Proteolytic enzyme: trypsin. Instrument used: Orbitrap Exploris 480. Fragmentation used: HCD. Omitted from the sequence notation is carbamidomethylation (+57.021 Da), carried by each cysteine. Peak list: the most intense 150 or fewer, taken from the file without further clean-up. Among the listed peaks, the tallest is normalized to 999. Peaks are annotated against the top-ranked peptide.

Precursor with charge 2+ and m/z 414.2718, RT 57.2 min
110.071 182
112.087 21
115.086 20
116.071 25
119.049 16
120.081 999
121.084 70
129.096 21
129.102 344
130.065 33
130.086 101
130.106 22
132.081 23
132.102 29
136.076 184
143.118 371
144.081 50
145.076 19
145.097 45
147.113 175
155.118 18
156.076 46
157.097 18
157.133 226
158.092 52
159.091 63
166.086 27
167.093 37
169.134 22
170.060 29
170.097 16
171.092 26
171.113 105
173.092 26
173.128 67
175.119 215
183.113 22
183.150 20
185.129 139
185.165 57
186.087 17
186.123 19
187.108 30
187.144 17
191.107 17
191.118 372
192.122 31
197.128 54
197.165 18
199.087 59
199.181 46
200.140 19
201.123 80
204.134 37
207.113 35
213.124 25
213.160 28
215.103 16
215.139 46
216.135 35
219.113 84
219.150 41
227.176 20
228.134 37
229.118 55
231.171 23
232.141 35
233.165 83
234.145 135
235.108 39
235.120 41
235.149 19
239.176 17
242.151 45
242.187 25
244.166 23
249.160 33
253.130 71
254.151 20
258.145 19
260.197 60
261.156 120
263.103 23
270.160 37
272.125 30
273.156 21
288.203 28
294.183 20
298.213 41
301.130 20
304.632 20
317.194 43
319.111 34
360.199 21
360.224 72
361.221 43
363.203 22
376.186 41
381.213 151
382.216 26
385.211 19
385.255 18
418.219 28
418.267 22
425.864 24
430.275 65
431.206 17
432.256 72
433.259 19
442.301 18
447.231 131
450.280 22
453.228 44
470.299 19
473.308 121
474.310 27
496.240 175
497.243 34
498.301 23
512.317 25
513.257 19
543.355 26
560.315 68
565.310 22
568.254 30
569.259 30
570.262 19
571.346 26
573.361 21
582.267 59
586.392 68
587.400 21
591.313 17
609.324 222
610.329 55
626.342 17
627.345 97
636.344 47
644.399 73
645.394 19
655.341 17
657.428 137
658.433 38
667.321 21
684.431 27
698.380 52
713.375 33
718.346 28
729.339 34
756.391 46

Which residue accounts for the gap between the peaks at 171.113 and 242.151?
The gap equals 71.038 and corresponds to alanine (A), which has a residue mass of 71.037.

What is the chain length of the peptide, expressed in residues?
Length: 9 residues.

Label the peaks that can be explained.
143.12 → a_2+
129.10 → y_1-H2O+
147.11 → y_1+
657.43 → y_7+
473.31 → y_5+
261.16 → y_3+
171.11 → b_2+
130.09 → y_1-NH3+
360.22 → y_4+
586.39 → y_6+
242.15 → b_3+
658.43 → y_7+ iso1
204.13 → y_2+
187.11 → y_2-NH3+
474.31 → y_5+ iso1
130.11 → y_1-H2O+ iso1
587.40 → y_6+ iso1
186.12 → y_2-H2O+

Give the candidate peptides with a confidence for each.
GIAILVGGK, probability 99%

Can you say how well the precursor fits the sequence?
Calculated m/z: 414.2711; error: +1.7 ppm.